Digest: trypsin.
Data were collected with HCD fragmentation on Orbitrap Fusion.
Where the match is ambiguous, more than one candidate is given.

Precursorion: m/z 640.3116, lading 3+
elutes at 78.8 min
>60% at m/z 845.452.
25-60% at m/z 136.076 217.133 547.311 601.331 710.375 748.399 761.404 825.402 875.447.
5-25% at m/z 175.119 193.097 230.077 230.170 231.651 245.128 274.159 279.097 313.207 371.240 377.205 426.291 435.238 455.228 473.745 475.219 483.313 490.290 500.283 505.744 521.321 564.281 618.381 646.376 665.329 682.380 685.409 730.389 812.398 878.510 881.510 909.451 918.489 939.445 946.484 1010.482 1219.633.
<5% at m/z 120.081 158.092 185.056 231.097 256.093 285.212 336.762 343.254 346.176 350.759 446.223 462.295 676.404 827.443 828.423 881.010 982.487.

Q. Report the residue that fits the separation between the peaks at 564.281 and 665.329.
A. Observed 101.048, residue mass 101.048, matched to threonine (T).

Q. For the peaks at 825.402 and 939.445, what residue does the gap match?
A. The step is 114.043; asparagine (N) has residue mass 114.043 and matches it.

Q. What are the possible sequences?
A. (tmt)-M(ox)LGYDNAPFTELM(ox)R
Probability correct: 0.99

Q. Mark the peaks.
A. 120.081 is imm. F, 136.076 is imm. Y, 158.092 is y1-NH3, 175.119 is y1, 230.170 is intact tag, 346.176 is internal-PFT, 371.240 is y3-CH4SO, 377.205 is b1, 426.291 is b2-CH4SO, 435.238 is y3, 446.223 is y7-H2O²⁺, 455.228 is y7²⁺, 462.295 is a2, 475.219 is internal-PFTE, 483.313 is b3-CH4SO, 490.290 is b2, 500.283 is y4-CH4SO, 547.311 is b3, 564.281 is y4, 601.331 is y5-CH4SO, 646.376 is b4-CH4SO, 665.329 is y5, 682.380 is a4, 710.375 is b4, 748.399 is y6-CH4SO, 761.404 is b5-CH4SO, 812.398 is y6, 825.402 is b5, 845.452 is y7-CH4SO, 875.447 is b6-CH4SO, 909.451 is y7, 939.445 is b6, 946.484 is b7-CH4SO, 982.487 is a7, 1010.482 is b7

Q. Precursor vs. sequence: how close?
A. theoretical_mz=640.3129; error=-2.0 ppm.